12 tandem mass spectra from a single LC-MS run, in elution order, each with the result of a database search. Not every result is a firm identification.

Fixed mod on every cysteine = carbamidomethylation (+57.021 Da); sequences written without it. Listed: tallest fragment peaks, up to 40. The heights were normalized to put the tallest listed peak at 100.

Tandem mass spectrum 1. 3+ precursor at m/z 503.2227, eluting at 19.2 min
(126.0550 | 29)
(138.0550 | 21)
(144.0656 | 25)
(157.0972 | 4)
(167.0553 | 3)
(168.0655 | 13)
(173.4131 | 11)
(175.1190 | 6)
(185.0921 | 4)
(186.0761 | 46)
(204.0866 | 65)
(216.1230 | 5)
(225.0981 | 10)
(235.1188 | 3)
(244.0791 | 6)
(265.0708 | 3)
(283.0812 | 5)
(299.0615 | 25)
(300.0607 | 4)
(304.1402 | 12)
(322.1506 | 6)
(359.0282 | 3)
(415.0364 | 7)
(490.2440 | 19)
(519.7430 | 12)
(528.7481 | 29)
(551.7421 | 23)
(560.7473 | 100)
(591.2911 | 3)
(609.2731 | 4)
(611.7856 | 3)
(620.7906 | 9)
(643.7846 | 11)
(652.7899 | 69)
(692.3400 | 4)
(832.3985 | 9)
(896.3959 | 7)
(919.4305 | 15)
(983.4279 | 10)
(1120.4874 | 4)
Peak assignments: 138.0550 is HexNAc fragment; 144.0656 is HexNAc fragment; 157.0972 is a2; 168.0655 is HexNAc-2H2O; 175.1190 is y1; 185.0921 is b2; 186.0761 is HexNAc-H2O; 204.0866 is HexNAc; 225.0981 is int HS; 235.1188 is int PH; 304.1402 is b3-H2O; 322.1506 is b3; 490.2440 is y4; 528.7481 is y10-CH4SO++; 551.7421 is y10-H2O++; 560.7473 is y10++; 591.2911 is y5; 609.2731 is y11++; 652.7899 is Y0++; 692.3400 is y6; 832.3985 is y8-CH4SO; 896.3959 is y8; 919.4305 is y9-CH4SO; 983.4279 is y9; 1120.4874 is y10
Sequence: SPHSGM[Oxidation]TTPMSR with O-linked sugar of composition HexNAc1 (+203.079 Da) (unlocalised)
Probability correct: 0.90
Neutral mass: 1506.646 Da

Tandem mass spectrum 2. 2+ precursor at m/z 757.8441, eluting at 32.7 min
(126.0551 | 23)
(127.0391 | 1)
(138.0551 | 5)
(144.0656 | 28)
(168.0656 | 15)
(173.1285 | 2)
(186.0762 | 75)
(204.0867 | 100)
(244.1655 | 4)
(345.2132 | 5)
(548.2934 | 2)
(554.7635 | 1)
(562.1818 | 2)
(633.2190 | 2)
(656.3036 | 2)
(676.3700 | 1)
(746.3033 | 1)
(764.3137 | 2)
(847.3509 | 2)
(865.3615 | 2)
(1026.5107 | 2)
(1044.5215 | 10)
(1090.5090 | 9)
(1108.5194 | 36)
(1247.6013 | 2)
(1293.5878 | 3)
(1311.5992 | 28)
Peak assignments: no assignments
Sequence: unidentified
Neutral mass: 1513.674 Da

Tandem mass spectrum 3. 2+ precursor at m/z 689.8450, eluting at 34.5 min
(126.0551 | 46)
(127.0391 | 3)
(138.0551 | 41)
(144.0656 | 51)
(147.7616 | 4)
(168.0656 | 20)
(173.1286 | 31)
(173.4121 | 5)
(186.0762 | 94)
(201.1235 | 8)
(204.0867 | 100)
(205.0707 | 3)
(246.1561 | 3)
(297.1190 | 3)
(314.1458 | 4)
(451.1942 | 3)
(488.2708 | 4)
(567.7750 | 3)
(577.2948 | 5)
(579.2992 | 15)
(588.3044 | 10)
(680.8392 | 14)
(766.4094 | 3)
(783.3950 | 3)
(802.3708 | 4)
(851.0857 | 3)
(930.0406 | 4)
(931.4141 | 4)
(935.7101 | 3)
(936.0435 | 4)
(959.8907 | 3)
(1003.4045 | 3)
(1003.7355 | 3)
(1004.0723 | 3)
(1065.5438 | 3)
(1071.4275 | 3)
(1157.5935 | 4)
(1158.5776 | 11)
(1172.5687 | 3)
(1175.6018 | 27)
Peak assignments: no assignments
Sequence: unassigned
Neutral mass: 1377.675 Da

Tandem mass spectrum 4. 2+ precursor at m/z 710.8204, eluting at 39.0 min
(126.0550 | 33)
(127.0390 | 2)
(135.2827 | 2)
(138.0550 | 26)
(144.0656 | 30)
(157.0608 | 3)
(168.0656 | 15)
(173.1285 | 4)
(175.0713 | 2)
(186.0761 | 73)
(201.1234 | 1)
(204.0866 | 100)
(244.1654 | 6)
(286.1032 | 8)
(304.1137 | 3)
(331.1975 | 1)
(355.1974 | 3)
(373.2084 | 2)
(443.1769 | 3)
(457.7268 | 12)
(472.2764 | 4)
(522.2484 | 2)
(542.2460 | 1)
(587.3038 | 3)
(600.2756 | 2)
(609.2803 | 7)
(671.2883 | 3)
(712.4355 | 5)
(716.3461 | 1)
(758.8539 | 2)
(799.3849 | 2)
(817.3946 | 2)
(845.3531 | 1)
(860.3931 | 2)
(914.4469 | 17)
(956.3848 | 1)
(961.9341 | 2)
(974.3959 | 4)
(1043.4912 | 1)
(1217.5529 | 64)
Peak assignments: 138.0550 is HexNAc fragment; 144.0656 is HexNAc fragment; 157.0608 is b2-H2O; 168.0656 is HexNAc-2H2O; 175.0713 is b2; 186.0761 is HexNAc-H2O; 204.0866 is HexNAc; 244.1654 is y2; 286.1032 is b3-H2O; 304.1137 is b3; 355.1974 is y3-H2O; 373.2084 is y3; 443.1769 is int PTED; 457.7268 is y8++; 472.2764 is y4; 522.2484 is y9++; 542.2460 is int PTEDV; 587.3038 is y5; 609.2803 is Y0++; 671.2883 is int PTEDVE; 716.3461 is y6; 799.3849 is y7-H2O; 817.3946 is y7; 845.3531 is b8; 914.4469 is y8; 956.3848 is b9-H2O; 974.3959 is b9; 1043.4912 is y9; 1217.5529 is Y0
Sequence: SSEPTEDVEPK with O-linked sugar of composition HexNAc1 (+203.079 Da); the site is not settled
Probability correct: 0.90
Neutral mass: 1419.626 Da

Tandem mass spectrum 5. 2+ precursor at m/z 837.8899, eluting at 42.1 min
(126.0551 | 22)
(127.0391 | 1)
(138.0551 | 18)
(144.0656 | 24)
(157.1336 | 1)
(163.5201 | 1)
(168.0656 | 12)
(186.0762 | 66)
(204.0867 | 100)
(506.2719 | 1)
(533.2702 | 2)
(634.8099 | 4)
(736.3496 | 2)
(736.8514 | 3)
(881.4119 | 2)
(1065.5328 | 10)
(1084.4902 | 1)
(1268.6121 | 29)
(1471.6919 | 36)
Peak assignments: no assignments
Sequence: unidentified
Neutral mass: 1673.765 Da

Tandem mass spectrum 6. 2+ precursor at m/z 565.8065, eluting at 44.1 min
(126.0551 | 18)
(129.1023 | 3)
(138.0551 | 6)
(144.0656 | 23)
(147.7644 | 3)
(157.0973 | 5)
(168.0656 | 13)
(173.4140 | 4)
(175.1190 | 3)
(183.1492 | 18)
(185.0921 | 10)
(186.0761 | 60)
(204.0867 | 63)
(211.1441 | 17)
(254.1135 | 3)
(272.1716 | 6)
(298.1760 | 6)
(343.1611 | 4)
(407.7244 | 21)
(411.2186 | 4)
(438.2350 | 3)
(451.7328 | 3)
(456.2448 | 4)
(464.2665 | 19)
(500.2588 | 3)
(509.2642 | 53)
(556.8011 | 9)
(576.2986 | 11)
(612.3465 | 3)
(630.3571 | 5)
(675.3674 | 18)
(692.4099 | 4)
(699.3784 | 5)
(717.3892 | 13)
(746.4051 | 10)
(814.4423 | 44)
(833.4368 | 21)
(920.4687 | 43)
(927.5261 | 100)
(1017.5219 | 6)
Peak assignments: 138.0551 is HexNAc fragment; 144.0656 is HexNAc fragment; 157.0973 is int PS-CO; 168.0656 is HexNAc-2H2O; 175.1190 is y1; 183.1492 is a2; 185.0921 is int PS; 186.0761 is HexNAc-H2O; 204.0867 is HexNAc; 211.1441 is b2; 272.1716 is y2; 298.1760 is b3; 343.1611 is int PSSA; 407.7244 is y8++; 438.2350 is b5-H2O; 456.2448 is b5; 464.2665 is Y0++; 612.3465 is y6-H2O; 630.3571 is y6; 699.3784 is y7-H2O; 717.3892 is y7; 814.4423 is y8; 927.5261 is Y0
Sequence: LPSSAVTPR plus O-linked sugar of composition HexNAc1 (+203.079 Da), site not determined
Probability correct: 0.90
Neutral mass: 1129.598 Da

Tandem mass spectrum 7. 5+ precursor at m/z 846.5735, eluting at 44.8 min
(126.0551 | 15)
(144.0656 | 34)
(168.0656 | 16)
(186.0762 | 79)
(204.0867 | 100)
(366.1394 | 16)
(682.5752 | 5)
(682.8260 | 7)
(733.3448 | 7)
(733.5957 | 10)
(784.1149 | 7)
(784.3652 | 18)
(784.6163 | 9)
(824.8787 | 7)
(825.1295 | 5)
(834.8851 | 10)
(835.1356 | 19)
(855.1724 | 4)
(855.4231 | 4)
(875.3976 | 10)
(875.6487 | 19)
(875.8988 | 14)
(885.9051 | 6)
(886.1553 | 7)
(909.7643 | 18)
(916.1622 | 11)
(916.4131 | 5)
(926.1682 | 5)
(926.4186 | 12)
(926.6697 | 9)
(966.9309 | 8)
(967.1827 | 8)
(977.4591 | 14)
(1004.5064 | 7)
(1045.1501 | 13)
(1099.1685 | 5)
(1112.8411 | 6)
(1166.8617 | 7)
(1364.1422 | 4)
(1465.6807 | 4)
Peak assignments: no assignments
Sequence: no reliable match
Neutral mass: 4227.831 Da

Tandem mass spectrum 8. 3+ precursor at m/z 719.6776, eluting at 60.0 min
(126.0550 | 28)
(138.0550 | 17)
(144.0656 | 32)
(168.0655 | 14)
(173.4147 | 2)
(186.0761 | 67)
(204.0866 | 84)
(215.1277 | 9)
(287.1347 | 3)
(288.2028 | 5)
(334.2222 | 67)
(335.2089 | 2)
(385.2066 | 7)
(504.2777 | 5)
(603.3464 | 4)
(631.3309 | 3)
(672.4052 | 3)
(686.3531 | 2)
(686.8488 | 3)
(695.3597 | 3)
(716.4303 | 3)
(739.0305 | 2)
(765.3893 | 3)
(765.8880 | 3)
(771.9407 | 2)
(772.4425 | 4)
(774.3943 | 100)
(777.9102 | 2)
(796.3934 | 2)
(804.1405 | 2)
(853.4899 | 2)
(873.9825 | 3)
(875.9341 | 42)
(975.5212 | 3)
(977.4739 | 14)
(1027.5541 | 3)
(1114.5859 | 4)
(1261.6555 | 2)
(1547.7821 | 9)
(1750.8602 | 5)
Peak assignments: 138.0550 is HexNAc fragment; 144.0656 is HexNAc fragment; 168.0655 is HexNAc-2H2O; 186.0761 is HexNAc-H2O; 204.0866 is HexNAc; 287.1347 is b3; 288.2028 is y2; 504.2777 is y4; 603.3464 is y5; 631.3309 is y11++; 686.3531 is y12-H2O++; 686.8488 is y12-NH3++; 695.3597 is y12++; 716.4303 is y6; 774.3943 is Y0++; 853.4899 is y7; 875.9341 is Y1++; 1027.5541 is y9; 1114.5859 is y10; 1261.6555 is y11; 1547.7821 is Y0; 1750.8602 is Y1
Sequence: SAQFSSSHLVSELR, carrying O-linked sugar of composition HexNAc3 (+609.238 Da) at an undetermined site
Probability correct: 0.90
Neutral mass: 2156.011 Da

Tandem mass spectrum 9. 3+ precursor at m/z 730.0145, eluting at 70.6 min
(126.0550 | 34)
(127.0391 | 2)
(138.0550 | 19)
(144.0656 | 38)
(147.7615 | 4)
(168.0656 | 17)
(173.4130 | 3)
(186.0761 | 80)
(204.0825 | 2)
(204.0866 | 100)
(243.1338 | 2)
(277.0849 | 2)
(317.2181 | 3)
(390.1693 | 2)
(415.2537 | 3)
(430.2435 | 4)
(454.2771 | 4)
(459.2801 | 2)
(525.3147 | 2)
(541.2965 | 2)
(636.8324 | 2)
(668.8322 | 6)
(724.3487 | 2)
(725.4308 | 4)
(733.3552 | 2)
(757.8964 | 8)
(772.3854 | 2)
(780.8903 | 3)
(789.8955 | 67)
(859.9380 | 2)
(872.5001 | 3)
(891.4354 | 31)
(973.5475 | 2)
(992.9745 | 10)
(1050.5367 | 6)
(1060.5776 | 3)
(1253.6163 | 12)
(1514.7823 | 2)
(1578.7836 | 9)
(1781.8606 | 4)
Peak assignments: 138.0550 is HexNAc fragment; 144.0656 is HexNAc fragment; 168.0656 is HexNAc-2H2O; 186.0761 is HexNAc-H2O; 204.0866 is HexNAc; 243.1338 is b2; 277.0849 is int EM[Oxidation]; 317.2181 is y3; 390.1693 is b3; 454.2771 is y4; 525.3147 is y5; 636.8324 is y12-CH4SO++; 668.8322 is y12++; 724.3487 is y13-H2O++; 725.4308 is y7; 733.3552 is y13++; 789.8955 is Y0++; 872.5001 is y8; 891.4354 is Y1++; 973.5475 is y9; 1060.5776 is y10; 1578.7836 is Y0; 1781.8606 is Y1
Sequence: IEM[Oxidation]ESTFSLAHGLK with O-linked sugar of composition HexNAc3 (+609.238 Da); the site is not settled
Probability correct: 0.90
Neutral mass: 2187.022 Da

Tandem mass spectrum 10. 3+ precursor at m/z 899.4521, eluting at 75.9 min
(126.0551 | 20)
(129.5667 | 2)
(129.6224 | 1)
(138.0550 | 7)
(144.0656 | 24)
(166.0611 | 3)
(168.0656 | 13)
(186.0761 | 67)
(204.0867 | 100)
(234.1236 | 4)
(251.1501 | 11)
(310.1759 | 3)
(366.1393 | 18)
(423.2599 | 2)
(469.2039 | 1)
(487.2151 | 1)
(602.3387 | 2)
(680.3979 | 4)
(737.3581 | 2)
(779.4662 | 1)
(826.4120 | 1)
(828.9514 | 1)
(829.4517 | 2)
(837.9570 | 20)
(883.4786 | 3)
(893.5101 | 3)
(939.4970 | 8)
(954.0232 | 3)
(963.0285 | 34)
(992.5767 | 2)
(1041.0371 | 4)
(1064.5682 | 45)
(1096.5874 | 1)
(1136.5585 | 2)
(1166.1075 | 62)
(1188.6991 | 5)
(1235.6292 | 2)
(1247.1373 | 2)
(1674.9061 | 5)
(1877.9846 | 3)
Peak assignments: 138.0550 is HexNAc fragment; 144.0656 is HexNAc fragment; 168.0656 is HexNAc-2H2O; 186.0761 is HexNAc-H2O; 204.0867 is HexNAc; 251.1501 is b2; 310.1759 is y2; 366.1393 is HexHexNAc; 423.2599 is y3; 487.2151 is int PSSNT; 680.3979 is y6; 737.3581 is b7; 779.4662 is y7; 828.9514 is y16-H2O++; 829.4517 is y16-H2O++ isotope; 837.9570 is y16++; 893.5101 is y8; 963.0285 is Y0++; 992.5767 is y9; 1064.5682 is Y1++; 1188.6991 is y11; 1674.9061 is y16
Sequence: IHPSSNTPVVNVGTVIYK with O-linked sugar of composition HexNAc3Hex1 (+771.291 Da) (unlocalised)
Probability correct: 0.90
Neutral mass: 2695.334 Da

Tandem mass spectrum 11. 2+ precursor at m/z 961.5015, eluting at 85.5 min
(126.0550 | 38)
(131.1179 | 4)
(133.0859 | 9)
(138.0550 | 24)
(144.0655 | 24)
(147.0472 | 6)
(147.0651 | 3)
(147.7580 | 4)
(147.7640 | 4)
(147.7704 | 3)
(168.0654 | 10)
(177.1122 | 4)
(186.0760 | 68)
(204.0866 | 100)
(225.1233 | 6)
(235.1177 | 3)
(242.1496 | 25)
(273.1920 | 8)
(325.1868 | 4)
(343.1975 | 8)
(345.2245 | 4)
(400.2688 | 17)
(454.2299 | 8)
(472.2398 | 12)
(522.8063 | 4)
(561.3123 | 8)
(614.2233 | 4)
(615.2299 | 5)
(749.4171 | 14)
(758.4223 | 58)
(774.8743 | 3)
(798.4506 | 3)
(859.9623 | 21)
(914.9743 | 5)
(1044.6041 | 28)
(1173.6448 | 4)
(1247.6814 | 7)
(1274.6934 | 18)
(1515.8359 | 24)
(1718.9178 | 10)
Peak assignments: no assignments
Sequence: no confident match
Neutral mass: 1920.988 Da

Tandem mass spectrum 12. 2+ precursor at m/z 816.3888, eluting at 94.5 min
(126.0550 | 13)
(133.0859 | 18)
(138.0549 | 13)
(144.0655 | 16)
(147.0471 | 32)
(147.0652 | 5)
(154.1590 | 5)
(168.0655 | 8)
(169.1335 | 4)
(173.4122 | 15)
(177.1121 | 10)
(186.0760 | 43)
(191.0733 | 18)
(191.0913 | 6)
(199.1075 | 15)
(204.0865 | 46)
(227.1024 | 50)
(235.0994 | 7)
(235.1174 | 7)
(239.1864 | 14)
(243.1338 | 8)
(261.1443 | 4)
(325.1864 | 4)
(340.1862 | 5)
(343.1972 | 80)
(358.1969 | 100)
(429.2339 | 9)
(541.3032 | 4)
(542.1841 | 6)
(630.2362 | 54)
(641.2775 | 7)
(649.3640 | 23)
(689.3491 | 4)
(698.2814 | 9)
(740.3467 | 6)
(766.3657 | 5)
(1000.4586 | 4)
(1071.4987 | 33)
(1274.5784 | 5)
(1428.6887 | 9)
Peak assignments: no assignments
Sequence: unknown
Neutral mass: 1630.763 Da

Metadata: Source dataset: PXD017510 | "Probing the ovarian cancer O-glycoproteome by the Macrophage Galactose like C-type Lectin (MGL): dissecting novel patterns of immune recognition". Derived from Homo sapiens. The study probes the ovarian cancer O-glycoproteome for Tn-carrying glycopeptides that bind the dendritic cell lectin MGL, using lectin weak affinity chromatography with MGL or VVA on glycoengineered ovarian cancer cells (COSMC knockout SimpleCells) and tumor tissues. These runs are VVA-enriched glycopeptides from total cell lysate or secretome of two ovarian cancer cell lines. Cell lysate or neuraminidase-treated conditioned medium digested with trypsin, C18 cleanup, neuraminidase, VVA lectin weak affinity chromatography enrichment of Tn glycopeptides, StageTip desalting; nanoLC Orbitrap Fusion with top-5 HCD and ETD fragmentation. Sample conditions: strain: OVCAR-3; material: total cell lysate; genotype: COSMC knockout (SimpleCell); medium: RPMI 1640 with 10% fetal calf serum; health: ovarian cancer; extract: VVA lectin weak affinity chromatography Tn-glycopeptide enrichment. The digest was prepared with trypsin. How were the spectra acquired? On Orbitrap Fusion, using HCD.